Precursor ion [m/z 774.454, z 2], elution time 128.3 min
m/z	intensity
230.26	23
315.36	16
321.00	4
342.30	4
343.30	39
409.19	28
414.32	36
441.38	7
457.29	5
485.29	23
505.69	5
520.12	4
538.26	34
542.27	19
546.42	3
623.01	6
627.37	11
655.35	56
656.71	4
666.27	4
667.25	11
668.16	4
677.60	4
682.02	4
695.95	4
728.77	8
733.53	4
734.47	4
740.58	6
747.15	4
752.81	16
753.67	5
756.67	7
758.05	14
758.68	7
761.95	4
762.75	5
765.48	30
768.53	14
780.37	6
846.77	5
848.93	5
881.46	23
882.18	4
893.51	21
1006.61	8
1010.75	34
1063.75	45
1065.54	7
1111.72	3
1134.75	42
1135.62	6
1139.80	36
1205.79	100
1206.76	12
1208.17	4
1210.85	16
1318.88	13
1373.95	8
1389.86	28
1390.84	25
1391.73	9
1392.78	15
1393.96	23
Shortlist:
1. [TMT6plex]-IAAGLLLEEAYR (confident, 99%)
Formula: C68[13C]4H119N16[15N]O20
Backbone bonds with an ion: 11 of 11
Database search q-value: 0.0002
Protein's organism: Paratrimastix pyriformis
Neutral mass: 1546.893 Da
Peak labels: 315.36: a1 | 343.30: b1 | 409.19: y3 | 414.32: b2 | 457.29: a3 | 485.29: b3 | 538.26: y4 | 542.27: b4 | 627.37: a5 | 655.35: b5 | 667.25: y5 | 668.16: y5 isotope | 740.58: a6 | 765.48: precursor-H2O^2 | 768.53: b6 | 780.37: y6 | 881.46: b7 | 893.51: y7 | 1006.61: y8 | 1010.75: b8 | 1063.75: y9 | 1111.72: a9 | 1134.75: y10 | 1135.62: y10 isotope | 1139.80: b9 | 1205.79: y11 | 1206.76: y11 isotope | 1210.85: b10 | 1373.95: b11

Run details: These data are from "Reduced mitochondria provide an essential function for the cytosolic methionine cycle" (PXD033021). The specimen is from Paratrimastix pyriformis. Recorded for this sample: material: cells; tmt channels: differential centrifugation subcellular fractions (LOPIT). The peptides come from proteins digested with trypsin. Fragmentation: CID; instrument: Orbitrap Fusion. The fragment scans are low resolution (about ±0.5 m/z).